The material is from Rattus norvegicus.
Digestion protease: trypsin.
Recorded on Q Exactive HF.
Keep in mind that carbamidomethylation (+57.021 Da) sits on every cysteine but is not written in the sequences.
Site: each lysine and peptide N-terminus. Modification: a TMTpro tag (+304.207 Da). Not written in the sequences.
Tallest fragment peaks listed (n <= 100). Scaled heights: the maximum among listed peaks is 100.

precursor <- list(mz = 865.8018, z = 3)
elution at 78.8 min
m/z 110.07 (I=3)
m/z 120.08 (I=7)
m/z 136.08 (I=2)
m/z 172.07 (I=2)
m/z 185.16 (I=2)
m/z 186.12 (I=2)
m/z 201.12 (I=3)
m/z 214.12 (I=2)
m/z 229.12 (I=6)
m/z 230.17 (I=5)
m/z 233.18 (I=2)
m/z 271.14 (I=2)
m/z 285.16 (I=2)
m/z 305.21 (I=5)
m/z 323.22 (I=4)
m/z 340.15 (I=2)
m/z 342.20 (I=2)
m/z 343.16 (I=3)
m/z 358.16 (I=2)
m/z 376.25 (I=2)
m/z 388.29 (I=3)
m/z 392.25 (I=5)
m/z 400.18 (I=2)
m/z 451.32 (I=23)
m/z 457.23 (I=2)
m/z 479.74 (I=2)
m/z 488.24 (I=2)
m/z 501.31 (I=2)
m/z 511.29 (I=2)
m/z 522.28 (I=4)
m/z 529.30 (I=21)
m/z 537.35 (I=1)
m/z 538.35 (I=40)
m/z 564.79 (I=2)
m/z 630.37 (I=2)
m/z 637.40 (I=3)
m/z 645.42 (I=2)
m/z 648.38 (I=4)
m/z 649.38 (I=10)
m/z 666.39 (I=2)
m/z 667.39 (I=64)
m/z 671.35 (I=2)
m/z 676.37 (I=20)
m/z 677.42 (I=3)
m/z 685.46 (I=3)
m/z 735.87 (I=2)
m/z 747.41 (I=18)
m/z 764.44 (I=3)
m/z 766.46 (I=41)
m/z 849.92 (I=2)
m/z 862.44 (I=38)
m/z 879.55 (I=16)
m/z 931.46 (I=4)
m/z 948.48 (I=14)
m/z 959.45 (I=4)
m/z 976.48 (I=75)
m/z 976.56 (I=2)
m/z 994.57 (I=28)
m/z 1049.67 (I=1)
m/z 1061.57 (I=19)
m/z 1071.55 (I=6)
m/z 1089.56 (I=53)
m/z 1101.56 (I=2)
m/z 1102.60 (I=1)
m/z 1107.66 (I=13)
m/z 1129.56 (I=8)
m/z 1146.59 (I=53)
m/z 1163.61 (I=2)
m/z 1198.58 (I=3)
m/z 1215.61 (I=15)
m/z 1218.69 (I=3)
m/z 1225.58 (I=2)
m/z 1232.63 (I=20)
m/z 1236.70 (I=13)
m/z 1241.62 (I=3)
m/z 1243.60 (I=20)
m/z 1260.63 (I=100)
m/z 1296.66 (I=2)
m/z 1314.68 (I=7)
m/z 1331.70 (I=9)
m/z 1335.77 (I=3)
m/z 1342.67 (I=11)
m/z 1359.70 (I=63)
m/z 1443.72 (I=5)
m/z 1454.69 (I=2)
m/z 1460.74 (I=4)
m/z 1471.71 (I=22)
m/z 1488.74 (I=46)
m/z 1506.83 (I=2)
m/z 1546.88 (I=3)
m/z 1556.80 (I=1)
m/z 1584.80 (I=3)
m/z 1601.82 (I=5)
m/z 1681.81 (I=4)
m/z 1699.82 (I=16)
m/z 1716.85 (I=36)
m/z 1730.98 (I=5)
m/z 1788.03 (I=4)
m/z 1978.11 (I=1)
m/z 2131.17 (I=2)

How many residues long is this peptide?
Residues: 18.

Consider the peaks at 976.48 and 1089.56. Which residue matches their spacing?
A gap of 113.08 fits leucine or isoleucine (L/I), residue mass 113.08.

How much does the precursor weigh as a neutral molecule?
From (m/z − 1.00728) × 3 we get 2594.384 Da.

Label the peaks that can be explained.
451.32 y1, 538.35 y2, 667.39 y3, 766.46 y4, 879.55 y5, 994.57 y6, 1107.66 y7, 1236.70 y8, 1335.77 y9, 1506.83 y11, 392.25 b1, 529.30 b2, 676.37 b3, 747.41 b4, 862.44 b5, 976.48 b6, 1089.56 b7, 1146.59 b8, 1260.63 b9, 1359.70 b10, 1488.74 b11, 1601.82 b12, 1716.85 b13, 649.38 y3-H2O, 976.56 y6-H2O, 1218.69 y8-H2O, 511.29 b2-H2O, 959.45 b6-NH3, 479.74 b6-H2O^2, 1071.55 b7-H2O, 1129.56 b8-NH3, 564.79 b8-H2O^2, 1243.60 b9-NH3, 1342.67 b10-NH3, 671.35 b10-H2O^2, 1471.71 b11-NH3, 735.87 b11-H2O^2, 1584.80 b12-NH3, 1699.82 b13-NH3, 849.92 b13-H2O^2, 501.31 a2, 648.38 a3, 948.48 a6, 1061.57 a7, 1232.63 a9, 1331.70 a10, 1460.74 a11, 172.07 int(GN), 186.12 int(NV-CO), 201.12 int(VE-CO), 214.12 int(NV), 229.12 int(VE), 271.14 int(GNV), 285.16 int(NLG), 340.15 int(EID-H2O), 342.20 int(VEI), 343.16 int(DNL), 358.16 int(EID), 400.18 int(DNLG), 457.23 int(VEID), 110.07 H immonium, 120.08 F immonium, 305.21 cleaved tag

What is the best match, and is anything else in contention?
SHFADNLGNVEIDLVESK [0.99]

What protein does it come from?
Contactin associated protein 2 (Cntnap2, A0A8I6GH02), residues 413 to 430.